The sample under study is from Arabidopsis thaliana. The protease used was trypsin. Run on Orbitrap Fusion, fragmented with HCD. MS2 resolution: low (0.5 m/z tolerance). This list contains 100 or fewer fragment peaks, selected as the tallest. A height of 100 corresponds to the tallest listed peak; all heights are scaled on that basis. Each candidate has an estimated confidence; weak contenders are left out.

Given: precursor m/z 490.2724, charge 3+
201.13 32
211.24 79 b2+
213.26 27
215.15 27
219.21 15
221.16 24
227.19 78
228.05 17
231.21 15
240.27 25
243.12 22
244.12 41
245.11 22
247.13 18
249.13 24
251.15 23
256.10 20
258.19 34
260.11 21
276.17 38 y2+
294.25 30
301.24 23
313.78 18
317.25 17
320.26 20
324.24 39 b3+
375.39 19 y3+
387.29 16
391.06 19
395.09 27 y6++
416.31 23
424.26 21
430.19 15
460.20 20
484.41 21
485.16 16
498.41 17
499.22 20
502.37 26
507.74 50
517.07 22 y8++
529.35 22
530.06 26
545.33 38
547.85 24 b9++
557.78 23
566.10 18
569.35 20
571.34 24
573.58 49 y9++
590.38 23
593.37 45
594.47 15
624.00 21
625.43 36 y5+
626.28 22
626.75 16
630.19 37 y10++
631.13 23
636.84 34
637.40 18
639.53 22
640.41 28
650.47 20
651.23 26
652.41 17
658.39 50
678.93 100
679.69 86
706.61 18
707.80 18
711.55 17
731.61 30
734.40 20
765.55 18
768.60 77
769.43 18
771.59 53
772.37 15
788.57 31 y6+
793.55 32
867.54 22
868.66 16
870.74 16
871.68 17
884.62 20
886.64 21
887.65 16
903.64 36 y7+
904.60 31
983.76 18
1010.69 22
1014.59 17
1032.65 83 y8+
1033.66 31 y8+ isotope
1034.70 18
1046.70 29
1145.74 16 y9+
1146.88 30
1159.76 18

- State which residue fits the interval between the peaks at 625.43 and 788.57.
  A residue mass of 163.06, that of tyrosine (Y), matches the observed gap of 163.14.

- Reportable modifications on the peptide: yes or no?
  No, none.

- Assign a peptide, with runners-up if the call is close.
  PILLEDYHLVEK
Est. probability: 99%
Other possibilities: none in contention

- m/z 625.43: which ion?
  m/z 625.43 = y5+; the last 5 residues (HLVEK), charge 1+.